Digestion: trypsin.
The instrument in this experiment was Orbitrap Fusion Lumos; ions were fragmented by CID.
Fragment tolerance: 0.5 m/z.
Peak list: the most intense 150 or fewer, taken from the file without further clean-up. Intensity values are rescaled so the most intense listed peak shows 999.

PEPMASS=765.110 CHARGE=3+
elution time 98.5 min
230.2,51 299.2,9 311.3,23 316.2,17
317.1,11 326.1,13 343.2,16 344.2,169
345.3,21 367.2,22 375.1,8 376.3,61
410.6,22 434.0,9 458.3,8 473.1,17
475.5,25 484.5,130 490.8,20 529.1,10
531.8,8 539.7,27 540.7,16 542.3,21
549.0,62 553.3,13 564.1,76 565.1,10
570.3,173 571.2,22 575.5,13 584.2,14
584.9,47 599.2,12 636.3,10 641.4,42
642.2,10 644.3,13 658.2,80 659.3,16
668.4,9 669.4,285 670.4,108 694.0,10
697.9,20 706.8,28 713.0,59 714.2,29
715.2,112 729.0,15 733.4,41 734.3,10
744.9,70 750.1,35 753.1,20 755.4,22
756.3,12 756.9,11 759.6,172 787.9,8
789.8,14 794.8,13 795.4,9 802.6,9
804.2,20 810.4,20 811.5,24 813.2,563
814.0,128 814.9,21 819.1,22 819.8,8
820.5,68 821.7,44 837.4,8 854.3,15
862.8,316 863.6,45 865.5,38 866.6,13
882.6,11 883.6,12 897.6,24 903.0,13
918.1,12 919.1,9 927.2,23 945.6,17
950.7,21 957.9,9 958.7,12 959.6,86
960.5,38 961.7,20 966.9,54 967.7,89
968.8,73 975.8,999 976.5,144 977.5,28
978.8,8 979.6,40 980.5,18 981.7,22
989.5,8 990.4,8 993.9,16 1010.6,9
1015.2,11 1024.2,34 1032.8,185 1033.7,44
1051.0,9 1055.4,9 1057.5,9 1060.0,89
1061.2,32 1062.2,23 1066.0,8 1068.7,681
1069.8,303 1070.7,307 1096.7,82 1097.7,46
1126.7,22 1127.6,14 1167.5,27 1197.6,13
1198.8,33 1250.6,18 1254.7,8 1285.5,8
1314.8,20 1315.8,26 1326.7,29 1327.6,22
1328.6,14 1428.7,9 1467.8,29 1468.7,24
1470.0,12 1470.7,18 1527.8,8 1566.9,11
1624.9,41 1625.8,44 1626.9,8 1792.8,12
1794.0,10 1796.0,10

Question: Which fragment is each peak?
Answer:
- 376.3: y1 +K[TMT6plex]
- 733.4: y2 +K[TMT6plex]
- 367.2: y2++
- 820.5: y3 +S
- 967.7: y4 +F
- 484.5: y4++
- 1096.7: y5 +E
- 549.0: y5++
- 1314.8: y7 +FA
- 658.2: y7++
- 715.2: y8++ +N
- 1624.9: y10 +PV
- 813.2: y10++
- 862.8: y11++ +V
- 927.2: y12++ +E
- 975.8: y13++ +P
- 344.2: b1 +[TMT6plex]-N
- 570.3: b3 +PE
- 669.4: b4 +V
- 865.5: b6 +PV
- 979.6: b7 +N
- 1126.7: b8 +F
- 1326.7: b10 +AE
- 959.6: b13++ +FSK[TMT6plex]
- 641.4: a4
- 571.2: b3 M+1
- 670.4: b4 M+1
- 734.3: y2 M+1
- 821.7: y3 M+1
- 866.6: b6 M+1
- 980.5: b7 M+1
- 1097.7: y5 M+1
- 1127.6: b8 M+1
- 1327.6: b10 M+1
- 1625.8: y10 M+1

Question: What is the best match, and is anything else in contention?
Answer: [TMT6plex]-NPEVPVNFAEFSK[TMT6plex]K[TMT6plex]
Conf.: very strong, 99%

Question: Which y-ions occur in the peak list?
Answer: y1, y2, y3, y4, y5, y7, y8, y10, y11, y12 and y13.

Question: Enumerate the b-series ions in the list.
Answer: b1, b3, b4, b6, b7, b8, b10 and b13.